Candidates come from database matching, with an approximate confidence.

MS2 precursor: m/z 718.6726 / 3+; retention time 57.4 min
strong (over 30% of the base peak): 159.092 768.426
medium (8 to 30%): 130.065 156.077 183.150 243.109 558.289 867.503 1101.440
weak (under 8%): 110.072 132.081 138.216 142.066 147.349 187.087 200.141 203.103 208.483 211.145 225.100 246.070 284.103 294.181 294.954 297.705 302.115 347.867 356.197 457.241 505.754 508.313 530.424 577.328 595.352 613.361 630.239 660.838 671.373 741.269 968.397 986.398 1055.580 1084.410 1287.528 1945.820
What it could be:
- EEENQENLDWVPLTTLSH [very strong, 99%]
Mods: none
Calculated monoisotopic mass: 2152.9913 Da
Error: +2.2 ppm
Intensity explained: 78%
Bond coverage: 10 of 17
Protein: Transmembrane protein 44 (TMEM44, Q2T9K0)
Species: Homo sapiens
Measured neutral mass: 2152.996 Da
Peak labels: 156.077 = y1+ | 243.109 = y2+ | 356.197 = y3+ | 457.241 = y4+ | 558.289 = y5+ | 671.373 = y6+ | 768.426 = y7+ | 867.503 = y8+ | 630.239 = b5+ | 1101.440 = b9+ | 1287.528 = b10+ | 225.100 = y2-H2O+ | 741.269 = b6-H2O+ | 968.397 = b8-H2O+ | 1084.410 = b9-NH3+ | 183.150 = internal-PL-CO | 203.103 = internal-TT | 211.145 = internal-PL | 302.115 = internal-DW | 613.361 = internal-PLTTLS | 110.072 = imm. H | 159.092 = imm. W

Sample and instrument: The sample was prepared from Homo sapiens. The data were collected using HCD fragmentation.